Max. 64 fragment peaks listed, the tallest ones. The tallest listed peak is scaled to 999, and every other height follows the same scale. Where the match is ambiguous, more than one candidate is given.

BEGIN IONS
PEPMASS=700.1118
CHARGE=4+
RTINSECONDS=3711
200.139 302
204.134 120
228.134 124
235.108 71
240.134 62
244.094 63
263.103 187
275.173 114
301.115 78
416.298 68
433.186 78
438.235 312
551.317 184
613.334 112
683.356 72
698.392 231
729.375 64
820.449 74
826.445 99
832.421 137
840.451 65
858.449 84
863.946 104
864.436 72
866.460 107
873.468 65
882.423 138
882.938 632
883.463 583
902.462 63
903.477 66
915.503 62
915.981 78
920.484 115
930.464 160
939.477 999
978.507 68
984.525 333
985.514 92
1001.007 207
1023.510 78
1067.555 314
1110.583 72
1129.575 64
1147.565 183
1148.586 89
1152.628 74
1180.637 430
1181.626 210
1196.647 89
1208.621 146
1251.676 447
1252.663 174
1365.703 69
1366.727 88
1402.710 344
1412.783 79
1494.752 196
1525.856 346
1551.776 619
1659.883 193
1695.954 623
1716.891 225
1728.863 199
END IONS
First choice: YKLREETFIANEGVYTGQFIYAGK (confidence 0.99)
Modified residues: none
Theoretical neutral mass: 2796.4123 Da
Precursor error: +2.1 ppm
Organism: Candida albicans
Precursor neutral mass: 2796.418 Da
Residues whose order the peaks leave open: Y1-T7, G23-K24
What each peak is: 204.13 [y2] | 235.11 [YA internal] | 244.09 [NE internal] | 275.17 [y3] | 301.12 [NEG internal] | 438.24 [y4] | 551.32 [y5] | 683.36 [b11 2+] | 698.39 [y6] | 826.45 [y7] | 883.46 [y8] | 902.46 [b7-H2O] | 920.48 [b7] | 930.46 [y17-H2O 2+] | 939.48 [y17 2+] | 984.53 [y9] | 1067.56 [b8] | 1129.58 [y10-H2O] | 1147.57 [y10] | 1180.64 [b9] | 1251.68 [b10] | 1365.70 [b11] | 1494.75 [b12] | 1551.78 [b13]

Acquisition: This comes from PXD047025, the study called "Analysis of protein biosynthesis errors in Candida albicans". The sample was obtained from Candida albicans. Glass-bead lysis, then 12% SDS-PAGE with 8 gel fractions per lane and in-gel tryptic digestion. C18 nanoLC with a 92 min gradient on a Q Exactive, DDA top-10 HCD. Reinjections used exclusion lists of the most abundant peptides. The sample: strain: T0; genotype: wild type; material: cells; medium: YPD; time: exponential phase (OD 1.0-1.5). The digestion used trypsin. Analysis was carried out on Q Exactive.